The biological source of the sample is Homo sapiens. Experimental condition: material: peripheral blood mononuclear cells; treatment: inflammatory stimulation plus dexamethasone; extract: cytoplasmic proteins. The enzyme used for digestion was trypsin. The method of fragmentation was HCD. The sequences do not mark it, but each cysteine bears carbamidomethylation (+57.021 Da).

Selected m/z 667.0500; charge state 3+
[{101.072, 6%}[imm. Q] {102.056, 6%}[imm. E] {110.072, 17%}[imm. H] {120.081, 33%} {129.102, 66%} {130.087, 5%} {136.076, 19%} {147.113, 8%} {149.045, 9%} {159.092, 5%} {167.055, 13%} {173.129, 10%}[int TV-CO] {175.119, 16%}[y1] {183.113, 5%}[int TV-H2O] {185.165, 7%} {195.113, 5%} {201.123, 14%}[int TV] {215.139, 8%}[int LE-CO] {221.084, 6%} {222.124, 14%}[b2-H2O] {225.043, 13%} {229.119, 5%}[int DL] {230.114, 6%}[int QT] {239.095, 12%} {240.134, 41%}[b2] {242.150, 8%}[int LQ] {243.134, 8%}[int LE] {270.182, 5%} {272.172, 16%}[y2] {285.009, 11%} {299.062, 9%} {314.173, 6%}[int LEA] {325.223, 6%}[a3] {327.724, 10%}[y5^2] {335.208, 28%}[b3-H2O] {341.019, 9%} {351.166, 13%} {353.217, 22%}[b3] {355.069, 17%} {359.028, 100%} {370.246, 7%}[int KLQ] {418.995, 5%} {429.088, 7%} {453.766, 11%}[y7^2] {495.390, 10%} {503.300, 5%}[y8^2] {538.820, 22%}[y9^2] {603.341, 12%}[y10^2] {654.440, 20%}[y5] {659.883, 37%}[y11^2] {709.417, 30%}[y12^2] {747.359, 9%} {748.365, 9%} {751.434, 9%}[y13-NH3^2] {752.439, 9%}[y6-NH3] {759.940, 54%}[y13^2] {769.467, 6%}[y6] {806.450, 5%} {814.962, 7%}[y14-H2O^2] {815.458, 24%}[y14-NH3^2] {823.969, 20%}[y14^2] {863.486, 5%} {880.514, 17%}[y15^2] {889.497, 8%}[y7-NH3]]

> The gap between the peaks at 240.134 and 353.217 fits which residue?
It works out to 113.083, which fits leucine or isoleucine (L/I) (residue mass 113.084).

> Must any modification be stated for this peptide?
Yes, list cyclisation to pyroglutamate on the N-terminus.

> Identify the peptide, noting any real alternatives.
[-17.0265]-QKLQTVLEAVHDLLRPR
Match confidence: 0.90

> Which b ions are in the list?
b2 and b3.

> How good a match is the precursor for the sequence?
The calculated m/z equals 667.0531; accordingly, the error equals -4.6 ppm.